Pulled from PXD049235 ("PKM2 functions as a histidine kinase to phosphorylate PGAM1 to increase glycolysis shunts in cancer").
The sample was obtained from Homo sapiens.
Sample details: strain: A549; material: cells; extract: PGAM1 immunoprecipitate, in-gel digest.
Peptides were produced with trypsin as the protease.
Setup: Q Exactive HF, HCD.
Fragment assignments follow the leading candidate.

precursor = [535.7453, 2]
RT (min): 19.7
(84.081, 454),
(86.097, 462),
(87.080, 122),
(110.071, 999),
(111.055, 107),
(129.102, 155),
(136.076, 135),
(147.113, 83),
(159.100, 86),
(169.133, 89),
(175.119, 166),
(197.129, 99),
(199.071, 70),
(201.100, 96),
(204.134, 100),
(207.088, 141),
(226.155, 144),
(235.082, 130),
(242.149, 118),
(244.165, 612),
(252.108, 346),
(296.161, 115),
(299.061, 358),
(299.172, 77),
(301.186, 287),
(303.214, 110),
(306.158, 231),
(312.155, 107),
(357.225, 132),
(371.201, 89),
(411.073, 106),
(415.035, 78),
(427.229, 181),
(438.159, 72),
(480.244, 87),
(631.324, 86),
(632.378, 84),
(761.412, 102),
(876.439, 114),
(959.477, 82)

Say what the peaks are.
* 147.11 = y1 +K
* 244.17 = y2 +P
* 631.32 = y6
* 252.11 = b2 +HN
* 129.10 = y1-H2O
* 226.16 = y2-H2O
* 235.08 = b2-NH3
* 84.08 = imm. K-NH3
* 86.10 = imm. L/I
* 110.07 = imm. H

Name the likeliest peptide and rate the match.
HNM[Carbamidomethyl]LGGC[Carbamidomethyl]PK
Estimated probability: 90%